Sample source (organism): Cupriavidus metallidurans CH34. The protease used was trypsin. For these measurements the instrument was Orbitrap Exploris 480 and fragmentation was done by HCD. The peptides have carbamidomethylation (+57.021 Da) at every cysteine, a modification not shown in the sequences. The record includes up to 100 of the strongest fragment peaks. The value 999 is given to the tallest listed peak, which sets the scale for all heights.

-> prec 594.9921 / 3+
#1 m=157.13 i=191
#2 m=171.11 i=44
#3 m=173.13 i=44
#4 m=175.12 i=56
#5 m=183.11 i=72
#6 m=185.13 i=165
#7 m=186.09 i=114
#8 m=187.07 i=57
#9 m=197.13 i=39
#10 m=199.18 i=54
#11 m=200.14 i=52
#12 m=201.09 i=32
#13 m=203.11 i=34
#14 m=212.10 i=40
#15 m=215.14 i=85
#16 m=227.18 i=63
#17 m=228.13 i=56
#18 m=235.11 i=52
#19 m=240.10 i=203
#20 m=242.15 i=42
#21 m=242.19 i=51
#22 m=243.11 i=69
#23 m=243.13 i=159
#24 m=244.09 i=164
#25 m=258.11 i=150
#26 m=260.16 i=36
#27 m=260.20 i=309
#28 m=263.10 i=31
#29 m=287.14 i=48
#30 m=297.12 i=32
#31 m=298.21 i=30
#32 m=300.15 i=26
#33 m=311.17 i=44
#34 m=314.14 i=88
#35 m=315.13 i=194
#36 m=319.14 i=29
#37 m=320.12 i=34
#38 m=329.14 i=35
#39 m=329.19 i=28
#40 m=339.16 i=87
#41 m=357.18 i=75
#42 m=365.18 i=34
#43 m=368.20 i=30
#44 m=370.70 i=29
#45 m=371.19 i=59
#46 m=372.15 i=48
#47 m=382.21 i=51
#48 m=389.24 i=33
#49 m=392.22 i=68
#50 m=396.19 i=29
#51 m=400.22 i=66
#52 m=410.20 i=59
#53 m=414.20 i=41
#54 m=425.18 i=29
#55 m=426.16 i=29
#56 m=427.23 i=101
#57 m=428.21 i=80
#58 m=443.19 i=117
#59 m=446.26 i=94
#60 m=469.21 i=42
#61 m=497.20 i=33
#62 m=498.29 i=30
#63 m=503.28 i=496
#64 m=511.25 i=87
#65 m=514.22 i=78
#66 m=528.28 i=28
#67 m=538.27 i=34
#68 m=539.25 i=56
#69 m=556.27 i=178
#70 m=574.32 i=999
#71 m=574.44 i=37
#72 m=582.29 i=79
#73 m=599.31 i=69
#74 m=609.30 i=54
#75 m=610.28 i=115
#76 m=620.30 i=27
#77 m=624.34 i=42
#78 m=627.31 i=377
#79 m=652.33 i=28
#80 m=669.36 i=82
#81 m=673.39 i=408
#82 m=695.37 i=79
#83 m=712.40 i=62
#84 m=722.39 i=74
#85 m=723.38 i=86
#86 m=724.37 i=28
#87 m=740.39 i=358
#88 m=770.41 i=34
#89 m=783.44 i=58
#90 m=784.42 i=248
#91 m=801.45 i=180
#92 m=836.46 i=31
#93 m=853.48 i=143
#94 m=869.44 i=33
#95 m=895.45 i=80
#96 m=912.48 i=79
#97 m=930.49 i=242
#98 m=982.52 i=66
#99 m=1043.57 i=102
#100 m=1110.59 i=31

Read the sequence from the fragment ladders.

A precursor at m/z 594.9921 with charge 3+ means a neutral mass of 1781.954 Da.

The y ladder begins at 19.018 (water plus a proton) and is read from the C-terminus:
y2 260.20: +241.18 = tentatively K + L/I, order unknown
y3 389.24: +129.04 = E
y4 446.26: +57.02 = G
y5 503.28: +57.02 = G
y6 574.32: +71.04 = A
y7 673.39: +99.07 = V
y8 801.45: +128.06 = Q
y9 930.49: +129.04 = E
y10 1043.57: +113.08 = L/I
Taking the last y ion from MH+ leaves 739.39 = a stretch of undetermined residues

The b ions, taken from the N-terminus, build up from a proton (1.007):
b2 185.13: +184.12 = tentatively A + L/I, order unknown
b3 242.15: +57.02 = G
b5 427.23: +185.08 = tentatively A + N, or G + Q, order unknown
b6 556.27: +129.04 = E
b7 627.31: +71.04 = A
b8 740.39: +113.08 = L/I
b9 853.48: +113.09 = L/I
b10 982.52: +129.04 = E
b11 1110.59: +128.07 = Q

So far the sequence reads [184.12 Da]G[185.08 Da]EALLEQVAGGE[241.18 Da], with masses in place of the unread parts. Leu and Ile weigh the same, so both are written L.

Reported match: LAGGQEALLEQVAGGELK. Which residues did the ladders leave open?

LA accounts for the 184.12 gap (calc. 184.121).
GQ accounts for the 185.08 gap (calc. 185.080).
LK accounts for the 241.18 gap (calc. 241.179).
Total: 1781.952 Da calculated, 1781.954 Da from the precursor.

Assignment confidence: 99%
Interpreted peaks: 574.32 is y_6, 503.28 is y_5, 673.39 is y_7, 627.31 is b_7, 740.39 is b_8, 260.20 is y_2, 784.42 is y_8-17, 930.49 is y_9, 240.10 is int(QE-18), 315.13 is int(GQE), 157.13 is a_2, 801.45 is y_8, 556.27 is b_6, 185.13 is b_2, 244.09 is int(GGE), 243.13 is int(LE), 258.11 is int(QE), 853.48 is b_9, 610.28 is b_7-17, 186.09 is int(GQ), 1043.57 is y_10, 427.23 is b_5, 446.26 is y_4, 314.14 is int(AGGQ), 339.16 is int(EQV-18), 215.14 is int(LE-28), 912.48 is y_9-18, 357.18 is int(EQV), 722.39 is b_8-18, 243.11 is int(GGQ), 599.31 is a_7, 392.22 is y_8-18^2, 982.52 is b_10, 227.18 is int(LL), 712.40 is a_8, 410.20 is b_5-17, 371.19 is int(LEQ), 783.44 is y_8-18, 187.07 is int(GE), 228.13 is int(QV), 609.30 is b_7-18, 199.18 is int(LL-28), 200.14 is int(QV-28), 242.19 is y_2-18, 372.15 is int(GGQE), 171.11 is int(VA), 242.15 is b_3, 538.27 is b_6-18, 389.24 is y_3, 201.09 is int(EA), 297.12 is int(GQE-18), 836.46 is b_9-17, 1110.59 is b_11, 298.21 is int(ALL), 300.15 is int(GEL)